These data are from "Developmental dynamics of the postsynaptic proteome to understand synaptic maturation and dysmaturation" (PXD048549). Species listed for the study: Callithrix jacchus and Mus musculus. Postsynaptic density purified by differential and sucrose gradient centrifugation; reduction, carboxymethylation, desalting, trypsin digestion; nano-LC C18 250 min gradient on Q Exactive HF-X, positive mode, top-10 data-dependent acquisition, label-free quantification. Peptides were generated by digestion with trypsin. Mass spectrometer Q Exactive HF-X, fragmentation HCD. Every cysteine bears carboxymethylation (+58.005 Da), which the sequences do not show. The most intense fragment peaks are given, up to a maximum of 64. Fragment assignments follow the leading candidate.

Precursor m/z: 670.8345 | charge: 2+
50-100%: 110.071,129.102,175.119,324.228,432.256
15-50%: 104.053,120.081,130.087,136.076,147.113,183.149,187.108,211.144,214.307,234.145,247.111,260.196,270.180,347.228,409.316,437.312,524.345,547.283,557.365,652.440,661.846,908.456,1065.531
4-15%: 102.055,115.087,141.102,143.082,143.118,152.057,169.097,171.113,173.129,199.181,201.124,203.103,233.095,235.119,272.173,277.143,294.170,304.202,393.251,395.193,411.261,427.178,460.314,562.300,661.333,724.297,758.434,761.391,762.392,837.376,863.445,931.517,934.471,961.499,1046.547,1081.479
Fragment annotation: 147.113: y1, 260.196: y2, 758.434: y7, 427.178: b8++, 1081.479: b10, 129.102: y1-H2O, 130.087: y1-NH3, 233.095: a2, 110.071: immonium H
Likeliest peptide: VCGHQGNVLDIK (90%)
Modifications: only the fixed ones
Calculated monoisotopic mass: 1339.6554 Da
Precursor error: -0.7 ppm
Backbone bonds with an ion: 4 of 11
Observed mass: 1339.654 Da
Residues the ladder does not order: V1-Q5, G6-V8, L9-D10